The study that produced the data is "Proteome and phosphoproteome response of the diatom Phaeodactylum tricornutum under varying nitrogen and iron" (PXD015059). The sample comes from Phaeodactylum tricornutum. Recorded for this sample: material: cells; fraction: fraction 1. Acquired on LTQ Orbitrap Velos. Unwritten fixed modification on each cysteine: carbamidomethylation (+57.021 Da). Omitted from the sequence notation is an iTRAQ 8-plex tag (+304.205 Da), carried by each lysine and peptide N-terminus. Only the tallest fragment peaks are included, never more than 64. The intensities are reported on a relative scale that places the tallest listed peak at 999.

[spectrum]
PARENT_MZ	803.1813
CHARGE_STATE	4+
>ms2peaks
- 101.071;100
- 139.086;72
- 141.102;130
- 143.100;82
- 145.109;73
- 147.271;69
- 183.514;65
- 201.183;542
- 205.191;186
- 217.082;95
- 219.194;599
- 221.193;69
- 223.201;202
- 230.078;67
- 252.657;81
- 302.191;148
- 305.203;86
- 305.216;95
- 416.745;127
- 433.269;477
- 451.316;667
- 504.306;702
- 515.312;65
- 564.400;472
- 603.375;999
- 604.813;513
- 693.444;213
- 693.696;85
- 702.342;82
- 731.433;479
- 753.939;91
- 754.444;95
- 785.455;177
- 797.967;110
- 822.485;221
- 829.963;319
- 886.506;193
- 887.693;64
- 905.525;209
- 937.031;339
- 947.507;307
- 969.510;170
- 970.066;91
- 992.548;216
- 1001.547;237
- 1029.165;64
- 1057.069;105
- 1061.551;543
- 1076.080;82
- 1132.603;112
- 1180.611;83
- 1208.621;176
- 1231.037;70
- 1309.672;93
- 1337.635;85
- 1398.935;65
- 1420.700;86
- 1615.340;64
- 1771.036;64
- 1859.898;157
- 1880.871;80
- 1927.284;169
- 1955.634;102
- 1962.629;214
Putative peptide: QAVQTDNFETLKEQM(ox)EELK (prob. 99%)
Mods: oxidation on M15
Formula: C118[13C]21H229N34[15N]3O46S
Precursor error: -2.9 ppm
Backbone bonds with an ion: 16 of 18
Order not fixed by the main ion series: T5-D6, Q14-M15
Fragment annotation:
imm(Q): 101.071
internal-TD: 217.082
internal-DN: 230.078
cleaved tag: 305.216
b1: 433.269
y1: 451.316
b2: 504.306
y2: 564.400
b3: 603.375
y7-18^2: 604.813
y3: 693.444
b4: 731.433
y8-64^2: 797.967
y4: 822.485
y8^2: 829.963
y9^2: 886.506
y5-64: 905.525
y10^2: 937.031
b6: 947.507
b12^2: 992.548
y11^2: 1001.547
b13^2: 1057.069
b7: 1061.551
y14-18^2: 1180.611
b8: 1208.621
b10-18: 1420.700